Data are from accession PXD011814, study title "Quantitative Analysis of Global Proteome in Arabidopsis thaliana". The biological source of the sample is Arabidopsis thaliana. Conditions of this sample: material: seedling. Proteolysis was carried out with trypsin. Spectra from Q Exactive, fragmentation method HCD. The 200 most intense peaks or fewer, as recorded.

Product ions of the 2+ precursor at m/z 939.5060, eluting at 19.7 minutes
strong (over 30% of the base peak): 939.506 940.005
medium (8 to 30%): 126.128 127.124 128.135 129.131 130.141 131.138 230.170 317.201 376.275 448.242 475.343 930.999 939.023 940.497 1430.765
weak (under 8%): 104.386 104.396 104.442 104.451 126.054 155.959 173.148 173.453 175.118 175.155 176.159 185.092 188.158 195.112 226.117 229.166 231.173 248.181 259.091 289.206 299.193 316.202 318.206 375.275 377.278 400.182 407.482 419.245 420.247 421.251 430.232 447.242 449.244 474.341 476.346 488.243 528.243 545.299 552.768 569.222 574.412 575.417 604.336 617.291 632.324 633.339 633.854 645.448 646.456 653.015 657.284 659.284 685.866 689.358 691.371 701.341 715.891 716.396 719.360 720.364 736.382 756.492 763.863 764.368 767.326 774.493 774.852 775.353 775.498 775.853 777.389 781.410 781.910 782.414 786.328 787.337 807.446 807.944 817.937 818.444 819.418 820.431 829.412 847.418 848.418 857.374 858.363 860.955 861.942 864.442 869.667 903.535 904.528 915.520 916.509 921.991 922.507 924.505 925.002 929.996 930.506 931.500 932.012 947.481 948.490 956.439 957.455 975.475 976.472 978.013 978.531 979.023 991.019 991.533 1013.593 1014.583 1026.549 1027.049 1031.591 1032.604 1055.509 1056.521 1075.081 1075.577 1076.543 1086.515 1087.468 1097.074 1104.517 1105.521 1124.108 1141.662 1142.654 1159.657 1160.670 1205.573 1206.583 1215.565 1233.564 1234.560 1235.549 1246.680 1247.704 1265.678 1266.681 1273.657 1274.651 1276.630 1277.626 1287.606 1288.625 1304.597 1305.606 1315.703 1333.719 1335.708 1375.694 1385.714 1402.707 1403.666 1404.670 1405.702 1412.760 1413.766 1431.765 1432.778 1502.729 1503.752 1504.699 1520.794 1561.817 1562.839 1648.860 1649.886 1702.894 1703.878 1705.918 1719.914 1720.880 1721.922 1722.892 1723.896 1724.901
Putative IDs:
1. [+229.1629]-SMPSSQQEEAVVK[+229.1629] (99%)
Modifications: a TMT 6/10/11-plex tag on the N-terminus and a TMT 6/10/11-plex tag on K13 | Elemental formula: C74[13C]8H138N18[15N]2O27S | Mass error: +0.2 ppm | Share of listed intensity explained: 81% | Backbone bonds with an ion: 12 of 12 | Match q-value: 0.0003 | Neutral mass: 1876.997 Da
Identified fragments:
- y(1) +K[+229.1629], 376.275
- y(2) +V, 475.343
- y(3) +V, 574.412
- y(4) +A, 645.448
- y(5) +E, 774.493
- y(6) +E, 903.535
- y(7) +Q, 1031.591
- y(8) +Q, 1159.657
- y(9) +S, 1246.680
- y(10) +S, 1333.719
- y(11) +P, 1430.765
- y(11)++, 715.891
- y(12) +M, 1561.817
- y(12)++, 781.410
- b(1) +[+229.1629]-S, 317.201
- b(2) +M, 448.242
- b(3) +P, 545.299
- b(4) +S, 632.324
- b(5) +S, 719.360
- b(6) +Q, 847.418
- b(7) +Q, 975.475
- b(8) +E, 1104.517
- b(9) +E, 1233.564
- b(10) +A, 1304.597
- b(11) +V, 1403.666
- b(12) +V, 1502.729
- y(7)-H2O, 1013.593
- y(10)-H2O, 1315.703
- y(11)-H2O, 1412.760
- b(2)-H2O, 430.232
- b(5)-H2O, 701.341
- b(6)-H2O, 829.412
- b(7)-H2O, 957.455
- b(8)-H2O, 1086.515
- a(1), 289.206
- a(2), 420.247
- a(4), 604.336
- a(6), 819.418
- a(7), 947.481
- a(9), 1205.573
- precursor-H2O++, 930.506
- precursor-NH3++, 930.999
- precursor++, 939.506
- int PS, 185.092
- int EE, 259.091
- int PSSQ, 400.182
- int PSSQQ, 528.243
- int PSSQQE, 657.284
- intact tag, 230.170
- reporter ion, 126.128
- reporter ion, 127.124
- reporter ion, 128.135
- reporter ion, 129.131
- reporter ion, 130.141
- reporter ion, 131.138
- intact tag M+1, 231.173
- b(1) M+1, 318.206
- y(1) M+1, 377.278
- a(2) M+1, 421.251
- b(2) M+1, 449.244
- y(2) M+1, 476.346
- y(3) M+1, 575.417
- y(4) M+1, 646.456
- y(11)++ M+1, 716.396
- b(5) M+1, 720.364
- y(5) M+1, 775.498
- y(12)++ M+1, 781.910
- y(12)++ M+2, 782.414
- b(6) M+1, 848.418
- precursor-NH3++ M+1, 931.500
- precursor++ M+1, 940.005
- a(7) M+1, 948.490
- b(7) M+1, 976.472
- y(7) M+1, 1032.604
- b(8) M+1, 1105.521
- y(8) M+1, 1160.670
- a(9) M+1, 1206.583
- b(9) M+1, 1234.560
- b(10) M+1, 1305.606
- b(11) M+1, 1404.670
- y(11)-H2O M+1, 1413.766
- y(11) M+1, 1431.765
- y(11) M+2, 1432.778